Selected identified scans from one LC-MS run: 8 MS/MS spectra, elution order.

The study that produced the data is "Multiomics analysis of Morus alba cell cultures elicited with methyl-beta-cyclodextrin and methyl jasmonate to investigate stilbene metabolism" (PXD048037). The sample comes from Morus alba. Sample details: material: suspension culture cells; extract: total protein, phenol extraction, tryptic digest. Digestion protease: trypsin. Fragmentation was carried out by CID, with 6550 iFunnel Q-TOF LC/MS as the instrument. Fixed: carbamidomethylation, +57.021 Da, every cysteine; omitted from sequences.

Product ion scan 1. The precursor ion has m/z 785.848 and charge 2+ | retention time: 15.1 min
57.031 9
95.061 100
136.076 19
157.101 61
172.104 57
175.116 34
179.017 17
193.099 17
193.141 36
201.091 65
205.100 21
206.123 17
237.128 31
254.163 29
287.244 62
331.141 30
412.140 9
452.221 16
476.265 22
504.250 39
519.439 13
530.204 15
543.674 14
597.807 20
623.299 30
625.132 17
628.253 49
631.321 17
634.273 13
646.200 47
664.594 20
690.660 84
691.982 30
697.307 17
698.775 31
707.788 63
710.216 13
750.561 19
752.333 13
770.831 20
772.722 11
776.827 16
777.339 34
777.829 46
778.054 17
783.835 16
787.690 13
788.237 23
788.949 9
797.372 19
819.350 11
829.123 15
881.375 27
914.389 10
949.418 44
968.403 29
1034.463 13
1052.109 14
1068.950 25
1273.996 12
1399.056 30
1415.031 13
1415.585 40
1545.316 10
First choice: RPSYGEEEGGGYGGR (very strong)
Share of listed intensity explained: 21%
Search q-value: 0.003
Order taken from the database: S3-Y4, G5-E6, Y12-G14
Peaks accounted for:
imm(Y)	136.076
y1	175.116
b2	254.163
y4	452.221
b4	504.250
y7	623.299
b14^2	698.775
y14^2	707.788
y8	752.333
precursor-H2O^2	776.827
precursor-NH3^2	777.339
b7	819.350
y9	881.375

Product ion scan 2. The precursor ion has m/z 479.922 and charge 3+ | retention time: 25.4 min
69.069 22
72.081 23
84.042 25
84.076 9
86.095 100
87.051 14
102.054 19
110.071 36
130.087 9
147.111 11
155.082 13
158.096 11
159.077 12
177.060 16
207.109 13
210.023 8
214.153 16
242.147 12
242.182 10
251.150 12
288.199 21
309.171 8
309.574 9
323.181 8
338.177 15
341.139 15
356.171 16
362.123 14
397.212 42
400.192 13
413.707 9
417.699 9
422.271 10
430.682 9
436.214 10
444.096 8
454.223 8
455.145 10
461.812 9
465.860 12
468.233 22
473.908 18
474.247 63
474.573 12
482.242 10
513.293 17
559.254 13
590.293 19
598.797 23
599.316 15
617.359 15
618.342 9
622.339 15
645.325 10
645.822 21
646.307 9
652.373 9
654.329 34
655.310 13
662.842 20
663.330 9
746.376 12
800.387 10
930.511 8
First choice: IQEHLAESNQLR (strong)
Share of listed intensity explained: 44%
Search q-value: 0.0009
Order taken from the database: E3-H4, L5-A6, S8-Q10, L11-R12
Peaks accounted for:
imm(L/I)	86.095
imm(E)	102.054
imm(H)	110.071
a2	214.153
b2	242.147
int. HL	251.150
y2	288.199
y5^2	309.171
b6-NH3^2	338.177
precursor-H2O^3	473.908
precursor-NH3^3	474.247
y10-NH3^2	590.293
y10^2	598.797
y5-H2O	599.316
y11-NH3^2	654.329
y11^2	662.842
y6	746.376
y7-NH3	800.387
y8	930.511

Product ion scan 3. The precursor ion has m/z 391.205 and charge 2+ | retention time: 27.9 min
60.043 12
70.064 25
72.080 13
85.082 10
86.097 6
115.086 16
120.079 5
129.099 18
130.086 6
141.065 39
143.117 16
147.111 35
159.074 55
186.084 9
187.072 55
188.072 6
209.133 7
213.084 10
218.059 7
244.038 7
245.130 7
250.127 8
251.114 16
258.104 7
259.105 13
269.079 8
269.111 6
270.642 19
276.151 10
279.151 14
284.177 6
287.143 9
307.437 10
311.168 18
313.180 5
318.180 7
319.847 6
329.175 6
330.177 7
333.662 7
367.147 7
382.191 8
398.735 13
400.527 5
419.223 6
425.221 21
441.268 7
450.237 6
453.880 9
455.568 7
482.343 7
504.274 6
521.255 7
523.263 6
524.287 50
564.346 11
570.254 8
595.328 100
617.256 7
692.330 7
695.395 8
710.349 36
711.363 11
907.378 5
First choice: ADAVFMK (strong)
Share of listed intensity explained: 45%
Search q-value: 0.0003
Order taken from the database: F5-M6
Peaks accounted for:
imm(V)	72.080
imm(F)	120.079
y1-NH3	130.086
y1	147.111
a2	159.074
b2	187.072
b3	258.104
int. AVF	318.180
precursor-H2O^2	382.191
y3	425.221
y4	524.287
y5	595.328
y6-H2O	692.330
y6	710.349

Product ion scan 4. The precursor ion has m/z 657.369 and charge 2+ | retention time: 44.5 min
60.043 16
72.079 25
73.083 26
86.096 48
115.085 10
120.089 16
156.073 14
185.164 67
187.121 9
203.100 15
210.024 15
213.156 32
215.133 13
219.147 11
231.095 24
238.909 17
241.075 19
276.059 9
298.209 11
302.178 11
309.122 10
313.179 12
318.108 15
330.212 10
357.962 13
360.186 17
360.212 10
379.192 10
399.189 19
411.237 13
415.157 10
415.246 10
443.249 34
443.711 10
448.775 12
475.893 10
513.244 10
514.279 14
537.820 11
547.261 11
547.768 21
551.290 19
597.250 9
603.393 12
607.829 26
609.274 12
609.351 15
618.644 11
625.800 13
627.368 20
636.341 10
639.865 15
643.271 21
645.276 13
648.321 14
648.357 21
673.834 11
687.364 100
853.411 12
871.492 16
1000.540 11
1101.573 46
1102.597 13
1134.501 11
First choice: VITEAIPETVGGK (very strong)
Share of listed intensity explained: 47%
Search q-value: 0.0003
Order taken from the database: P7-K13
Peaks accounted for:
imm(V)	72.079
imm(L/I)	86.096
a2	185.164
int. TE-CO	203.100
b2	213.156
int. TE	231.095
b4	443.249
b5	514.279
y11^2	551.290
y12^2	607.829
b6-H2O	609.351
b6	627.368
precursor-H2O^2	648.357
y7	687.364
y9	871.492
y10	1000.540
y11	1101.573

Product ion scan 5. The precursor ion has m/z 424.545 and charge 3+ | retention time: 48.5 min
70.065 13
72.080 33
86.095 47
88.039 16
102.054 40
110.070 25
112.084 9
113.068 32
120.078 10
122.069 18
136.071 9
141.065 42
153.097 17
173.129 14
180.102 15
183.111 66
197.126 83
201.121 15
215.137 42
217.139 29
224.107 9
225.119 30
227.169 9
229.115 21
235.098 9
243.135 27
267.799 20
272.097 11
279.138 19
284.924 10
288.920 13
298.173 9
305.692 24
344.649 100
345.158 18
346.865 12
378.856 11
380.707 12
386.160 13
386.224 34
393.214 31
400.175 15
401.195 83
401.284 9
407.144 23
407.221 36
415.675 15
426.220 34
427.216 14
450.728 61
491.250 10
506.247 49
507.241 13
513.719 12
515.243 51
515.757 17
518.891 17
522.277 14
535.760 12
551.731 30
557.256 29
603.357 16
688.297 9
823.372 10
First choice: ELEVLMMHNR (very strong)
Share of listed intensity explained: 45%
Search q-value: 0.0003
Order taken from the database: E1-L2, H8-R10
Peaks accounted for:
imm(V)	72.080
imm(L/I)	86.095
a1	102.054
imm(H)	110.070
int. EV-CO	201.121
a2	215.137
b2-H2O	225.119
int. EV	229.115
b2	243.135
y4^2	279.138
y5^2	344.649
y6^2	401.195
y3	426.220
y7^2	450.728
y8-H2O^2	506.247
y8^2	515.243
y4	557.256
y5	688.297

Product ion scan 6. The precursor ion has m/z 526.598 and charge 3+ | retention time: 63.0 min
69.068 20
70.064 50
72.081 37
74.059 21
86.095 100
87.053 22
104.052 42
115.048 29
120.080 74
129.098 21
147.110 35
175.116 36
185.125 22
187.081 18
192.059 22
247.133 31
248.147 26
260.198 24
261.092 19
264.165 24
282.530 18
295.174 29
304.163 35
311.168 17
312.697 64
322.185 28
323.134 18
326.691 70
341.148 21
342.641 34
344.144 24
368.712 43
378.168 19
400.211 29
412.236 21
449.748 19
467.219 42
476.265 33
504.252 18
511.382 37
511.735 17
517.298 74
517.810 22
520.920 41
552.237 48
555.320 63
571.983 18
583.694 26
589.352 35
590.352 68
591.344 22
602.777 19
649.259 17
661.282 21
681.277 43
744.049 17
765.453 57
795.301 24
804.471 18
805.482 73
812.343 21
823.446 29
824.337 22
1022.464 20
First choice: LDDPENASFLESIK (strong); or LRDGLPLMEDDFR selected as M+1 (very weak)
Share of listed intensity explained: 31%
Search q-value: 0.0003
Order taken from the database: L1-D3, P4-A7, E11-S12
Peaks accounted for (top candidate):
imm(P)	70.064
y1^2	74.059
imm(L/I)	86.095
imm(N)	87.053
imm(F)	120.080
y1	147.110
y2	260.198
y5^2	295.174
b3	344.144
y6^2	368.712
y7^2	412.236
y4	476.265
precursor-NH3^3	520.920
b5-H2O	552.237
y5	589.352
y7	823.446
b8-H2O	824.337

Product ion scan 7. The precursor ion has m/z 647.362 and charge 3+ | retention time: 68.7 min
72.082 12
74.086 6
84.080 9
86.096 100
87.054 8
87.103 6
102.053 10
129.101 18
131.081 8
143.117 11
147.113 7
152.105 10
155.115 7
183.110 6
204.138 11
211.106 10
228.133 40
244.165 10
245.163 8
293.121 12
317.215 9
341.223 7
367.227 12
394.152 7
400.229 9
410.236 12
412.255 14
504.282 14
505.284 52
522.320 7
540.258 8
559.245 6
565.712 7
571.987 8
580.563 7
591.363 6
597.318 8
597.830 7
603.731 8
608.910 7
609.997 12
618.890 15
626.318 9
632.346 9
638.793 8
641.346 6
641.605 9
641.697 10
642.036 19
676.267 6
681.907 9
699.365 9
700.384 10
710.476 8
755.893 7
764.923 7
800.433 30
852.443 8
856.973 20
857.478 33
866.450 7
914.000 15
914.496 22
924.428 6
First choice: LNLAENELKDEGAILIGK (very strong)
Share of listed intensity explained: 53%
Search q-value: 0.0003
Order taken from the database: N6-I14
Peaks accounted for:
imm(K-NH3)	84.080
imm(L/I)	86.096
imm(N)	87.054
y1-H2O	129.101
y1	147.113
y2	204.138
b2-NH3	211.106
b2	228.133
y3	317.215
b3	341.223
b4	412.255
b9-H2O^2	504.282
b11-H2O^2	626.318
precursor-H2O^3	641.346
precursor-NH3^3	641.697
precursor-NH3^3 isotope	642.036
y13^2	700.384
b14^2	755.893
y14^2	764.923
y15^2	800.433
y16^2	856.973
y16^2 isotope	857.478
y17^2	914.000
y17^2 isotope	914.496

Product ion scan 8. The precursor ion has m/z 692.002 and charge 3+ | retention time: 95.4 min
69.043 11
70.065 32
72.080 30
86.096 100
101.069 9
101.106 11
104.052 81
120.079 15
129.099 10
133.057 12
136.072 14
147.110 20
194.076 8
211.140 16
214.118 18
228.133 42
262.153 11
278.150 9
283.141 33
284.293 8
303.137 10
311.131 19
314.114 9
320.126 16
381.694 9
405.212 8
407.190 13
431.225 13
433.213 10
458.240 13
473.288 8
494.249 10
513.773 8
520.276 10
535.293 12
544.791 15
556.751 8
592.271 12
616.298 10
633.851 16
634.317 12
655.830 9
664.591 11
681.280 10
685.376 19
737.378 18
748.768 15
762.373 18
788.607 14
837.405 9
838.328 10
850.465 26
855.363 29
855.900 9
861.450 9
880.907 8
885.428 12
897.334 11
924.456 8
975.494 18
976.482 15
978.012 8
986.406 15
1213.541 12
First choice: YFGELMNMLNVQVQEMK (very strong)
Share of listed intensity explained: 58%
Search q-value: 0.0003
Order taken from the database: Y1-F2, G3-N7, V13-Q14
Peaks accounted for:
imm(V)	72.080
imm(L/I)	86.096
imm(Q)	101.069
imm(K)	101.106
imm(M)	104.052
imm(F)	120.079
imm(Y)	136.072
y1	147.110
int. NV	214.118
int. LN	228.133
y2	278.150
a2	283.141
b2	311.131
y6^2	381.694
y3	407.190
y7^2	431.225
int. MLNV	458.240
y9^2	544.791
b5-H2O	592.271
y5-H2O	616.298
y5	634.317
y6	762.373
b7-NH3	838.328
b7	855.363
y7	861.450
y8	975.494
b8	986.406
b10	1213.541